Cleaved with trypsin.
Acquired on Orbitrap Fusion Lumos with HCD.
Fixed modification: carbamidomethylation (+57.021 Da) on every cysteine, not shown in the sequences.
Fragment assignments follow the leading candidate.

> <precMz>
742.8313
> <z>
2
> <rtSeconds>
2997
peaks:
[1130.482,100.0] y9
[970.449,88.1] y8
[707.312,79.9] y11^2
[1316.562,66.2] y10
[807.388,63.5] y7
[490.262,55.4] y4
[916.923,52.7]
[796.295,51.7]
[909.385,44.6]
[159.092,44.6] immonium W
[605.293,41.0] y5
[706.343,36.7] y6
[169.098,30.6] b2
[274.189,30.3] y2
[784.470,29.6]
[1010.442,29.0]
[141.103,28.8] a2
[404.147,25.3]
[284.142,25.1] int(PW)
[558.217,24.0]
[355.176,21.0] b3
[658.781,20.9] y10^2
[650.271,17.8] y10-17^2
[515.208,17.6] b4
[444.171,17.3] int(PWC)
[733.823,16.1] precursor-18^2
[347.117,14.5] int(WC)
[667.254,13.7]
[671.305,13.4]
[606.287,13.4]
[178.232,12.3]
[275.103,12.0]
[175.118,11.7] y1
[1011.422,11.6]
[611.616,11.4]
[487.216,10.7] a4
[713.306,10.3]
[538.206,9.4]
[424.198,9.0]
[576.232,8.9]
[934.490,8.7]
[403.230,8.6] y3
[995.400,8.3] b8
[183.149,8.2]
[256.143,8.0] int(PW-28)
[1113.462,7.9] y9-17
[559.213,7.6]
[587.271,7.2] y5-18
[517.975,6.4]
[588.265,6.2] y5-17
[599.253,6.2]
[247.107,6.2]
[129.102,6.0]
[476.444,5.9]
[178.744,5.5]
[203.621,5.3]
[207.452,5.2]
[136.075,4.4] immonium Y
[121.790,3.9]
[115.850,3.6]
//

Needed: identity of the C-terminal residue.
Arginine, R.

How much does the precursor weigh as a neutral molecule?
Applying (m/z − 1.00728) × 2 yields 1483.648 Da.

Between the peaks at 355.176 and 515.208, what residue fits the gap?
Between the peaks lies a gap of 160.032, matching cysteine (C) with carbamidomethylation, for which the residue mass is 160.031.

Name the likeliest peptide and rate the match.
APWCYTTN[Deamidated]SEVR
Match confidence: 0.99

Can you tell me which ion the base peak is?
The peak at m/z 1130.482 belongs to y9, i.e. the last 9 residues (CYTTNSEVR), charge 1+.

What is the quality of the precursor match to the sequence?
Computed m/z 742.8274, giving +5.3 ppm error.

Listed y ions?
y1, y2, y3, y4, y5, y6, y7, y8, y9, y10 and y11.

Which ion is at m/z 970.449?
At m/z 970.449 the ion is y8, which denotes the last 8 residues (YTTNSEVR), charge 1+.